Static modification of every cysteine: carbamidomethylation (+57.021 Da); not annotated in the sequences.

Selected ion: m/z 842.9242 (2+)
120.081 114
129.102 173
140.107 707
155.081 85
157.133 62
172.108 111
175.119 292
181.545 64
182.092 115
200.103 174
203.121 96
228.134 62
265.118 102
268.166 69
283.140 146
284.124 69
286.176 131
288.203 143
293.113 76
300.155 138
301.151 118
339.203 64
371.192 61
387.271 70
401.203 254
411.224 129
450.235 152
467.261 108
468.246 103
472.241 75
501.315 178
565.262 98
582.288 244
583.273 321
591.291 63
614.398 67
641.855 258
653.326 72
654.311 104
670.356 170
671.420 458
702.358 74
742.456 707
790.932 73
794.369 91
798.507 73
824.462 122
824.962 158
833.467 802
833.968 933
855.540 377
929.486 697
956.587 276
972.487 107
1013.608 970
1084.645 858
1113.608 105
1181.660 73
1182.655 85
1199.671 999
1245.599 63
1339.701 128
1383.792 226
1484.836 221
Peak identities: 929.486 (y8), 175.119 (y1), 670.356 (y11^2), 1339.701 (y11), 1113.608 (y9), 203.121 (a2), 591.291 (y5)
Candidate sequences:
1) MVDPEK[Propionyl]PQLGMIDR (tentative, 40%)
Observed mass: 1683.834 Da

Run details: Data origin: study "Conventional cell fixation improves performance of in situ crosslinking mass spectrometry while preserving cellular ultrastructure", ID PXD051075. Species in the dataset: Escherichia coli and Homo sapiens. Sample conditions: strain: A549; material: cells; treatment: 4% formaldehyde fixation; dose: 1 mM labeling reagent; time: 30 min labeling; medium: Ham's F-12K with 10% FBS. The protein sample was treated with trypsin for digestion. Mass spectrometer Orbitrap Eclipse, fragmentation HCD.